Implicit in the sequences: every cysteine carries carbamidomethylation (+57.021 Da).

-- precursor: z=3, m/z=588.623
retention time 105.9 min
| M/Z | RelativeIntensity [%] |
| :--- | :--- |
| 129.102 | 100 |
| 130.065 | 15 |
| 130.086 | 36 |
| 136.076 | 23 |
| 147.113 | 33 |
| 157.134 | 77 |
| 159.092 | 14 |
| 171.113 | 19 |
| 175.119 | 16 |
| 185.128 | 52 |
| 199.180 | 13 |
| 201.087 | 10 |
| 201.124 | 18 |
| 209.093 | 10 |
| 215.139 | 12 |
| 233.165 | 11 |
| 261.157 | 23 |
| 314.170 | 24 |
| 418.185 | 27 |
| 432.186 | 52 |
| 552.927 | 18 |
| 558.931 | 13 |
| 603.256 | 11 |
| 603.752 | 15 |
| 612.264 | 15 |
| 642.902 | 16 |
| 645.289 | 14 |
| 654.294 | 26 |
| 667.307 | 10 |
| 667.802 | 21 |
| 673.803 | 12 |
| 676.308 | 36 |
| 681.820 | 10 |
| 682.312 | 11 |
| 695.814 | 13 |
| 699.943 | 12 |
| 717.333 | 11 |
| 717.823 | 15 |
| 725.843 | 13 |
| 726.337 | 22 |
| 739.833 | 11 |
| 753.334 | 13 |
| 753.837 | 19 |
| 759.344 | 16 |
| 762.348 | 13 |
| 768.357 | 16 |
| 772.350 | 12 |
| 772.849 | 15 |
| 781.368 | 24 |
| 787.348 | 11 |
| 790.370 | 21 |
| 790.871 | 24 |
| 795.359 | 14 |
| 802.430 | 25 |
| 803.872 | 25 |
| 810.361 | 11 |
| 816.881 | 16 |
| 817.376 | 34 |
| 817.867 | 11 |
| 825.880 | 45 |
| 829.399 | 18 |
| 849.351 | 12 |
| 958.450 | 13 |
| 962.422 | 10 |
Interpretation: LAEVPWEVPTETINK and a calcium ion in place of two protons (+37.947 Da), position not fixed by the fragments
Est. probability: 90%
Also possible: none
Observed mass: 1762.847 Da
Fragment assignments: y1-H2O (129.10) | y1-NH3 (130.09) | y1 (147.11) | a2 (157.13) | Imm-W (159.09) | b2 (185.13) | y2 (261.16) | b3 (314.17) | y11-H2O(2+) (667.31) | y11-NH3(2+) (667.80) | y11(2+) (676.31) | y12-NH3(2+) (717.33) | y12(2+) (725.84) | y13-H2O(2+) (781.37) | y13(2+) (790.37) | y13(2+)+i (790.87) | y7 (802.43) | y14-H2O(2+) (816.88) | y14-NH3(2+) (817.38) | y14(2+) (825.88) | b8 (962.42)

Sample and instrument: The material is from Bacillus atrophaeus ATCC 9372. Protease: trypsin. Instrument: Q Exactive HF.